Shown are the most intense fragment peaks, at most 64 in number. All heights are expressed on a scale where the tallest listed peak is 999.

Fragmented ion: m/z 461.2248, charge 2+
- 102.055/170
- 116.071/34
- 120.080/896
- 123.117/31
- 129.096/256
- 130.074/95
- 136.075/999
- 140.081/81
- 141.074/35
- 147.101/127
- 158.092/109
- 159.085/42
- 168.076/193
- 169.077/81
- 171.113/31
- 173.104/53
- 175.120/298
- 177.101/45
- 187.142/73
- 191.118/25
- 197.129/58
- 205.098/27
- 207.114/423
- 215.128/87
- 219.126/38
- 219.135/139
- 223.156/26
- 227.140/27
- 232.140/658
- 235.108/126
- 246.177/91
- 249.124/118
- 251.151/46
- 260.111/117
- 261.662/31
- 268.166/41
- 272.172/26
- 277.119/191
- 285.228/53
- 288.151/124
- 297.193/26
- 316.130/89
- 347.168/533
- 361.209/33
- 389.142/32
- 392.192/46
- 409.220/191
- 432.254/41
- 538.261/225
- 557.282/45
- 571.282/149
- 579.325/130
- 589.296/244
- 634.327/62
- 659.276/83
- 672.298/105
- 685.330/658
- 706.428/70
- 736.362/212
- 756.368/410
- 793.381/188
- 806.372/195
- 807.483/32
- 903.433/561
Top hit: QGFELN(+0.98)GR
Estimated confidence: 0.99
PTMs: deamidation on N6
Chemical formula: C39H60N12O14
Theoretical neutral mass: 920.4352 Da
Precursor mass error: -0.2 ppm
Intensity explained: 37%
Bond coverage: 6 of 7
Measured neutral mass: 920.435 Da
Fragment annotation: y1 (175.120) | y2 (232.140) | y3 (347.168) | y5 (589.296) | y6 (736.362) | y7 (793.381) | y5-H2O (571.282) | b2-H2O (168.076) | b3-NH3 (316.130) | b6-H2O (672.298) | a2 (158.092) | immonium E (102.055) | immonium F (120.080)

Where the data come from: Enzyme used for proteolysis: trypsin.